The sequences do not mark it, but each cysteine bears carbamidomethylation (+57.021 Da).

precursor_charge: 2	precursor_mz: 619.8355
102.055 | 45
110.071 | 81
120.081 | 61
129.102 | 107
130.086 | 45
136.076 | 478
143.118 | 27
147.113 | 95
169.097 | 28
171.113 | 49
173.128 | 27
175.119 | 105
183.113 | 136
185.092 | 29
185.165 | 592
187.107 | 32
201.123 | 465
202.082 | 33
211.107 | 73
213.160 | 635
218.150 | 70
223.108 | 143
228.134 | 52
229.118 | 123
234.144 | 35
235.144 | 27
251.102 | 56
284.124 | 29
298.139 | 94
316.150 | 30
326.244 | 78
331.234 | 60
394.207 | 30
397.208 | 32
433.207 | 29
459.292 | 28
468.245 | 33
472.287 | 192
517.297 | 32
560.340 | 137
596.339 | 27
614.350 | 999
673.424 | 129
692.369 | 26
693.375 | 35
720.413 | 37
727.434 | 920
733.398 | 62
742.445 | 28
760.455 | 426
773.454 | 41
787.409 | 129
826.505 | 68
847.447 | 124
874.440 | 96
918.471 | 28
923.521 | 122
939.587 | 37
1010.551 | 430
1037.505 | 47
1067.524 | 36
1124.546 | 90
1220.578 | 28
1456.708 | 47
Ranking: {"EVSYSLTQLAK": "99%"}
Mods: none
Mass error: +0.8 ppm
Share of listed intensity explained: 35%
Backbone bonds with an ion: 9 of 10
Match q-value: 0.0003
Observed mass: 1237.656 Da
Annotation:
ion	m/z
a1	102.055
y1-H2O	129.102
y1-NH3	130.086
immonium Y	136.076
y1	147.113
a2	201.123
b2-H2O	211.107
y2	218.150
b2	229.118
b3-H2O	298.139
b3	316.150
y3	331.234
y4	459.292
y5	560.340
y6	673.424
y7-H2O	742.445
y7	760.455
y8	923.521
y9	1010.551

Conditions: The sample comes from Nicotiana benthamiana. The sample: material: leaf nuclear fractions and isolated Cajal bodies; extract: fluorescence-activated sorted nuclei and particles, crosslink reversed; method: label-free, Orbitrap Exploris 480, top20 HCD; pooled peak list. The proteins were cleaved with trypsin. Note that fragments of known charge are reported as if singly charged.